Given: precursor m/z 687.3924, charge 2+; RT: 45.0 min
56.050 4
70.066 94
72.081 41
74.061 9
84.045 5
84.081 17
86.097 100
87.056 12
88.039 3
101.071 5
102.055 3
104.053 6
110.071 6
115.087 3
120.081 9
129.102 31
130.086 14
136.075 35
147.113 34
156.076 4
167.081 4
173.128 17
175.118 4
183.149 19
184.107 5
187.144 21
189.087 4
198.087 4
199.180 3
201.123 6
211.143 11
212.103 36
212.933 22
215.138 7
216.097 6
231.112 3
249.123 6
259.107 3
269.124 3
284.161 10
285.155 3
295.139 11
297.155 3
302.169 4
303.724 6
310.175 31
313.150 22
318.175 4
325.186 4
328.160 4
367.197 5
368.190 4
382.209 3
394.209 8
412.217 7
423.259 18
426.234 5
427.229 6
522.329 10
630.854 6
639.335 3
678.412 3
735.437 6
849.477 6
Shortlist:
#1 IPNTVNGGVVLYK (confidence 0.99)
Monoisotopic mass: 1372.7715 Da | Error: -0.9 ppm | Share of listed intensity explained: 77% | Bonds covered: 11 of 12 | Residues whose order the peaks leave open: G8-V9
Fragment matches:
86.097,immonium L/I
70.066,immonium P
72.081,immonium V
212.103,int. PN
136.075,immonium Y
147.113,y1
310.175,y2
129.102,y1-H2O
313.150,int. PNT
183.149,a2
423.259,y3
173.128,int. TV-CO
84.081,immonium K-NH3
130.086,y1-NH3
87.056,immonium N
295.139,int. PNT-H2O
211.143,b2
522.329,y4
74.061,immonium T
412.217,int. PNTV
216.097,int. NT
201.123,int. TV
849.477,y8
735.437,y7
630.854,y12++
184.107,int. PN-CO
426.234,b4
328.160,int. VNGG
325.186,b3
198.087,int. NT-H2O
678.412,y6
639.335,b6

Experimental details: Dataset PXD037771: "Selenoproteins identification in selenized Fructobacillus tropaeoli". This sample is of Fructobacillus tropaeoli origin. The sample: strain: CRL 2034; material: cell-free extract; medium: MRSf; time: 24 h growth; extract: size-exclusion chromatography selenium peak fraction, trypsin digest. The peptides come from proteins digested with trypsin. Instrument and fragmentation method: Q Exactive HF, HCD.